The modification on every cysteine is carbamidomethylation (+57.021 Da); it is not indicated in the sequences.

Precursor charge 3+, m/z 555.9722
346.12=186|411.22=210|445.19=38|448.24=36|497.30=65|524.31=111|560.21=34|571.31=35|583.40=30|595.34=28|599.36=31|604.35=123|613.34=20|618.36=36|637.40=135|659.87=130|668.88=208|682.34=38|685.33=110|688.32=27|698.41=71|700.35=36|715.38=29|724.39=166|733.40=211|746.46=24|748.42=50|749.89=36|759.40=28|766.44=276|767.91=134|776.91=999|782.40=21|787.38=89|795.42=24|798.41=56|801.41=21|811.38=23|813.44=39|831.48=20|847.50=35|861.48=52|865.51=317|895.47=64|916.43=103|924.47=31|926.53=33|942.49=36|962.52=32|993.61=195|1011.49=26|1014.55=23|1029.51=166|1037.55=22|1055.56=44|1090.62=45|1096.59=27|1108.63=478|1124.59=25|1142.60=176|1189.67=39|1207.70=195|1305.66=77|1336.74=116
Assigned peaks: {"y3": 411.22, "internal SEEV": 445.19, "y8++": 497.30, "y4": 524.31, "y10-H2O++": 595.34, "y10++": 604.35, "y5": 637.40, "y11-H2O++": 659.87, "y11++": 668.88, "y12-H2O++": 724.39, "y12++": 733.40, "y6-H2O": 748.42, "y6": 766.44, "y13-H2O++": 767.91, "y13++": 776.91, "b7": 801.41, "y7-H2O": 847.50, "y7": 865.51, "y8": 993.61, "b9": 1029.51, "y9-H2O": 1090.62, "y9": 1108.63, "b10-H2O": 1124.59, "b10": 1142.60, "y10": 1207.70, "y11": 1336.74}
Sequences that fit: {"ISEEVDKVELLYTK": 0.99}
Modified residues: none; Monoisotopic mass: 1664.8873 Da; Error: +4.5 ppm; Intensity explained: 73%; Backbone bonds with an ion: 11 of 13; Peptide ends: one end was not made by the enzyme; Residues the ladder does not order: Y12-K14

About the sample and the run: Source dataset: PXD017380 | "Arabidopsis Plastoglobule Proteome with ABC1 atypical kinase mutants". Source organism: Arabidopsis thaliana. Conditions of this sample: strain: Col-0; time: 2.5 weeks growth; medium: soil, 16 hour photoperiod. The digesting enzyme was trypsin. Which instrument? Q Exactive.